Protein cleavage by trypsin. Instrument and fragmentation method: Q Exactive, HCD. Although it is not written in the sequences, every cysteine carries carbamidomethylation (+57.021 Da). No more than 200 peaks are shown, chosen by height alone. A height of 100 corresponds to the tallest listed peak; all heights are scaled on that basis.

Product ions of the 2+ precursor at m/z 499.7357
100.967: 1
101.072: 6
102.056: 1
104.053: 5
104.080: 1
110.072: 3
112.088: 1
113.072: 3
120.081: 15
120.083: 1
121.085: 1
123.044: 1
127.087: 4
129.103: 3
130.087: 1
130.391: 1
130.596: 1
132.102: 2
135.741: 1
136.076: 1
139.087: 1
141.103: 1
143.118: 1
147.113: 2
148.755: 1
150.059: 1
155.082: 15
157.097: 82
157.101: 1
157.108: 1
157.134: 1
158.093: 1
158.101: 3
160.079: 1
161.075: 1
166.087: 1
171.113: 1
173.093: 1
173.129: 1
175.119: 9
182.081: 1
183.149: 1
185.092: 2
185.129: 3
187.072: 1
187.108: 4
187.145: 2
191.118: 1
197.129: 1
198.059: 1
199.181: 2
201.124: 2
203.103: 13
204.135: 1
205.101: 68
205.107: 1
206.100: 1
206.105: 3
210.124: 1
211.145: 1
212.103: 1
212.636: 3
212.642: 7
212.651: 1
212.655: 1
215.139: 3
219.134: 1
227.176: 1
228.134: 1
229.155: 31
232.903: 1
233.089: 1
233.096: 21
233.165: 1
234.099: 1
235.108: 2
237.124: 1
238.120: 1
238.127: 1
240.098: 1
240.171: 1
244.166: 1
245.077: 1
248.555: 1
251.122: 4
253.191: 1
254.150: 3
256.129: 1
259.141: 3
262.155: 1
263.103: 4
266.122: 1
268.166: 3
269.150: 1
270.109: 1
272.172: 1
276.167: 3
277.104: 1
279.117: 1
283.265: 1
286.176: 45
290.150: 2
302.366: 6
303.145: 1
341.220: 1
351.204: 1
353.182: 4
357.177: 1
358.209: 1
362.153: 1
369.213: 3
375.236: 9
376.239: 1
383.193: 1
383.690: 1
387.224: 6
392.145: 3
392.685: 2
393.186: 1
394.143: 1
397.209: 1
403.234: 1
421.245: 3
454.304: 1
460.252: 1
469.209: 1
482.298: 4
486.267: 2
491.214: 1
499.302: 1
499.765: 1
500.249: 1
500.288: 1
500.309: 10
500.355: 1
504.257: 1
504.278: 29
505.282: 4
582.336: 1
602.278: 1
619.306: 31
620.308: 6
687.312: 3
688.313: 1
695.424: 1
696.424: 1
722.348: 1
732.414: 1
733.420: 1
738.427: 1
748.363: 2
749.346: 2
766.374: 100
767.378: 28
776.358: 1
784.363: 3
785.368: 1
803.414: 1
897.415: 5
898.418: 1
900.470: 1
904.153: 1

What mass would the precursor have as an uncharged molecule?
A neutral mass of 997.457 Da follows from (m/z − 1.00728) × 2.

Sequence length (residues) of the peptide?
Residues: 8.

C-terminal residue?
R (arginine).

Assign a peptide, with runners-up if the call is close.
1. TMFDEVTR	99%

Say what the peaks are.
[(175.12, "y1"), (276.17, "y2"), (375.24, "y3"), (504.28, "y4"), (619.31, "y5"), (766.37, "y6"), (383.69, "y6^2+"), (897.42, "y7"), (233.10, "b2"), (157.11, "y1-H2O"), (158.09, "y1-NH3"), (259.14, "y2-NH3"), (358.21, "y3-NH3"), (486.27, "y4-H2O"), (602.28, "y5-NH3"), (748.36, "y6-H2O"), (749.35, "y6-NH3"), (362.15, "b3-H2O"), (205.10, "a2"), (173.13, "int(VT-CO)"), (201.12, "int(VT)"), (235.11, "int(FD-CO)"), (245.08, "int(DE)"), (251.12, "int(MF-CO)"), (263.10, "int(FD)"), (279.12, "int(MF)"), (392.15, "int(FDE)"), (394.14, "int(MFD)"), (491.21, "int(FDEV)"), (102.06, "immonium E"), (104.05, "immonium M"), (112.09, "immonium R-NH3"), (120.08, "immonium F"), (121.09, "immonium F iso1"), (206.11, "a2 iso1"), (234.10, "b2 iso1"), (376.24, "y3 iso1"), (505.28, "y4 iso1"), (620.31, "y5 iso1"), (767.38, "y6 iso1"), (898.42, "y7 iso1")]

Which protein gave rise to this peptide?
NADH-quinone oxidoreductase subunit D (nuoD, Q5ZRU1), residues 99 to 106.

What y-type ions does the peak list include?
y1, y2, y3, y4, y5, y6 and y7.